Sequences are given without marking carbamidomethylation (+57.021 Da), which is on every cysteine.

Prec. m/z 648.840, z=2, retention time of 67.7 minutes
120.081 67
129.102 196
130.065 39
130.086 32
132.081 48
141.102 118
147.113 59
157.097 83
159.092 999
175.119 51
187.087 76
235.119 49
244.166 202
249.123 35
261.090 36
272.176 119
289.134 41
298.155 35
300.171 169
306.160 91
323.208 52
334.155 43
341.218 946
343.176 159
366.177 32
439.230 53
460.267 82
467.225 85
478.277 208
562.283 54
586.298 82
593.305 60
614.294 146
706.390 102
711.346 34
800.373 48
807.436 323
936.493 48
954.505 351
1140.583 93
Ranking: {"(+43.01)-LWFTLDHPPK": 0.99}
Chemical formula: C63H89N15O15; Calculated monoisotopic mass: 1295.6663 Da; Matched intensity: 80%; Organism: Homo sapiens; Precursor neutral mass: 1295.665 Da
Interpreted peaks:
m/z 147.113: y1+
m/z 244.166: y2+
m/z 341.218: y3+
m/z 478.277: y4+
m/z 593.305: y5+
m/z 706.390: y6+
m/z 807.436: y7+
m/z 954.505: y8+
m/z 1140.583: y9+
m/z 157.097: b1+
m/z 343.176: b2+
m/z 130.086: y1-NH3+
m/z 323.208: y3-H2O+
m/z 460.267: y4-H2O+
m/z 936.493: y8-H2O+
m/z 562.283: y9-NH3++
m/z 129.102: a1+
m/z 235.119: int HP
m/z 249.123: int FT
m/z 306.160: int WF-CO
m/z 334.155: int WF
m/z 366.177: int LDH
m/z 467.225: int TLDH
m/z 120.081: immonium F
m/z 159.092: immonium W

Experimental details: Species sampled: Homo sapiens. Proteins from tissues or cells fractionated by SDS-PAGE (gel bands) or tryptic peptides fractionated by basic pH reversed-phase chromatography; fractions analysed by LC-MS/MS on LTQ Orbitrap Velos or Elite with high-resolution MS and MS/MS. Recorded for this sample: clinical group: histologically normal; time: adult; material: CD4+ T cells; extract: basic reversed-phase peptide fractionation; method: basic reversed-phase fractionation, LTQ Orbitrap Elite; fraction: 02. Enzymatic digestion was performed using trypsin. Fragmentation = HCD.